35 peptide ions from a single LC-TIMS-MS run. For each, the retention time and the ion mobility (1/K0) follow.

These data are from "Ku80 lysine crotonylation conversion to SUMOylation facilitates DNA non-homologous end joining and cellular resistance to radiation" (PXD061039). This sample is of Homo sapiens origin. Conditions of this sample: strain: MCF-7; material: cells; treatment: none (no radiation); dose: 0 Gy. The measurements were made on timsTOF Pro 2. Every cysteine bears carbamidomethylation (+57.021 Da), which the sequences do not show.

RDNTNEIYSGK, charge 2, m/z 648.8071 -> 1/K0 0.956, RT 3.5 min
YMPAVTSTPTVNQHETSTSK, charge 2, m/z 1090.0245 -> 1/K0 1.254, RT 18.3 min
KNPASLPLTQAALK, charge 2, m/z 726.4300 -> 1/K0 1.012, RT 26.6 min
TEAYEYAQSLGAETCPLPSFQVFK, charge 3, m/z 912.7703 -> 1/K0 1.012, RT 75.6 min
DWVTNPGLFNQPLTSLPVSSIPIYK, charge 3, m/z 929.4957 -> 1/K0 0.993, RT 85.2 min
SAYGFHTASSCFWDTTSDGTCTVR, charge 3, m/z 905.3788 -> 1/K0 0.983, RT 43.1 min
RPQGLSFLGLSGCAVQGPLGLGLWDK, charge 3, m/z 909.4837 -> 1/K0 0.989, RT 81.1 min
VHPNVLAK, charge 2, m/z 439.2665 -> 1/K0 0.859, RT 3.9 min
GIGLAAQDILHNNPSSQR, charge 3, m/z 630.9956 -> 1/K0 0.905, RT 35.6 min
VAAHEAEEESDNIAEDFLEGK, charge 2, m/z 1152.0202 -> 1/K0 1.265, RT 51.1 min
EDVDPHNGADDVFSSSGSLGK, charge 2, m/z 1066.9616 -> 1/K0 1.223, RT 30.0 min
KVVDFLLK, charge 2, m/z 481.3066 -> 1/K0 0.849, RT 31.5 min
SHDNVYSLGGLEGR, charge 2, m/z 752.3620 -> 1/K0 1.015, RT 24.6 min
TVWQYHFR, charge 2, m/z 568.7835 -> 1/K0 0.916, RT 23.8 min
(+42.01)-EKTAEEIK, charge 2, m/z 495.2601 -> 1/K0 0.859, RT 8.6 min
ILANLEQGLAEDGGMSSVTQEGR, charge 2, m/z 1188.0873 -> 1/K0 1.261, RT 55.0 min
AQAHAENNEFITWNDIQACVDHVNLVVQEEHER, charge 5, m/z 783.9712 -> 1/K0 0.999, RT 68.7 min
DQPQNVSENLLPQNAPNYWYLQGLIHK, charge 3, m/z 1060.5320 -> 1/K0 1.089, RT 76.5 min
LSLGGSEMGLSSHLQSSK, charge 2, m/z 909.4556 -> 1/K0 1.203, RT 33.6 min
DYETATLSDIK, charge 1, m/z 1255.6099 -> 1/K0 1.261, RT 32.5 min
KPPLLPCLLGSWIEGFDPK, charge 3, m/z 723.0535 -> 1/K0 0.910, RT 83.7 min
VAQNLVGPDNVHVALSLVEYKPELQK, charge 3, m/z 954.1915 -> 1/K0 1.144, RT 62.6 min
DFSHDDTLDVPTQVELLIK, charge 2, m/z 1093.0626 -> 1/K0 1.266, RT 75.9 min
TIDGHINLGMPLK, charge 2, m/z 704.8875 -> 1/K0 1.016, RT 39.9 min
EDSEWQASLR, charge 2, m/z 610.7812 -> 1/K0 0.896, RT 22.3 min
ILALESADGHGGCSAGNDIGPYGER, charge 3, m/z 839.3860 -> 1/K0 0.943, RT 34.5 min
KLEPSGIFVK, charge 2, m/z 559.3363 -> 1/K0 0.922, RT 23.0 min
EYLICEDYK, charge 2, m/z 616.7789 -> 1/K0 0.970, RT 28.3 min
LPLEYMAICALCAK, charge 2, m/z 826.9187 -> 1/K0 1.101, RT 72.2 min
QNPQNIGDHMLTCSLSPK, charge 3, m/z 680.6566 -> 1/K0 0.916, RT 32.1 min
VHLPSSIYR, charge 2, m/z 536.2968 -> 1/K0 0.888, RT 19.0 min
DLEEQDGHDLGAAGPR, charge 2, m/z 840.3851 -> 1/K0 1.079, RT 15.3 min
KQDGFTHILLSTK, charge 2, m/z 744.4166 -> 1/K0 1.085, RT 25.0 min
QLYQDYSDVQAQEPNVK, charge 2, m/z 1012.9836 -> 1/K0 1.163, RT 31.3 min
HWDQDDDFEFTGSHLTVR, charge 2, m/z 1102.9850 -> 1/K0 1.207, RT 40.3 min